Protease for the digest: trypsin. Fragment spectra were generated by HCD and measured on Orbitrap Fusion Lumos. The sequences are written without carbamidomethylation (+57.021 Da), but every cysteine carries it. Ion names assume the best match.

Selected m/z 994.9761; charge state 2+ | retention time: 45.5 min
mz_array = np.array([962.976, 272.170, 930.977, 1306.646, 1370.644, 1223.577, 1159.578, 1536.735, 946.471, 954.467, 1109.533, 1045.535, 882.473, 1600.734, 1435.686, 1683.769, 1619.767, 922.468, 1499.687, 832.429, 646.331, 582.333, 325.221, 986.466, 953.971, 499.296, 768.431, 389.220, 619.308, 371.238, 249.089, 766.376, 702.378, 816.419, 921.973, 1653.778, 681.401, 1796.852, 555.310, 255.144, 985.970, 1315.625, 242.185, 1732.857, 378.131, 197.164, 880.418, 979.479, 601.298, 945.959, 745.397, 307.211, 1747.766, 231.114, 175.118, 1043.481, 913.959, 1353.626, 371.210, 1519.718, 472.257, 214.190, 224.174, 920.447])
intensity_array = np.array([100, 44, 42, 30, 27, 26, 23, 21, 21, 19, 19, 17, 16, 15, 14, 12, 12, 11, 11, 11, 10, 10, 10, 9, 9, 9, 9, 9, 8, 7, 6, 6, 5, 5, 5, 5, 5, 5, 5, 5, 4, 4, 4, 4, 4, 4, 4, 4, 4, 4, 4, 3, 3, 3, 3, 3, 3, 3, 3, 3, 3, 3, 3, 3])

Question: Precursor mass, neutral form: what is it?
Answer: 1987.938 Da, calculated as (m/z − 1.00728) × 2.

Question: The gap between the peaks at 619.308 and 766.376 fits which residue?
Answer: The observed gap, 147.068, agrees with the residue mass of phenylalanine (F), 147.068.

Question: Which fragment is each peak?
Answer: 175.118 [y1]; 272.170 [y2]; 371.238 [y3]; 499.296 [y4]; 646.331 [y5]; 745.397 [y6]; 832.429 [y7]; 946.471 [y8]; 1109.533 [y9]; 1223.577 [y10]; 1370.644 [y11]; 1499.687 [y12]; 1600.734 [y13]; 1747.766 [y14]; 242.185 [b2]; 389.220 [b3]; 619.308 [b5]; 766.376 [b6]; 880.418 [b7]; 1043.481 [b8]; 255.144 [y2-NH3]; 582.333 [y5-CH4SO]; 681.401 [y6-CH4SO]; 768.431 [y7-CH4SO]; 882.473 [y8-CH4SO]; 1045.535 [y9-CH4SO]; 1159.578 [y10-CH4SO]; 1306.646 [y11-CH4SO]; 1353.626 [y11-NH3]; 1435.686 [y12-CH4SO]; 1536.735 [y13-CH4SO]; 1683.769 [y14-CH4SO]; 1796.852 [y15-CH4SO]; 224.174 [b2-H2O]; 325.221 [b3-CH4SO]; 371.210 [b3-H2O]; 472.257 [b4-H2O]; 555.310 [b5-CH4SO]; 601.298 [b5-H2O]; 702.378 [b6-CH4SO]; 816.419 [b7-CH4SO]; 979.479 [b8-CH4SO]; 1653.778 [b14-CH4SO]; 214.190 [a2]; 962.976 [parent-CH4SO++]; 985.970 [parent-H2O++]; 986.466 [parent-NH3++]; 378.131 [int. M[Oxidation]TE]

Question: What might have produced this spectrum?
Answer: KLM[Oxidation]TEFNYNSVM[Oxidation]QVPR - 0.99

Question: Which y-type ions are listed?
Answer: y1, y2, y3, y4, y5, y6, y7, y8, y9, y10, y11, y12, y13 and y14.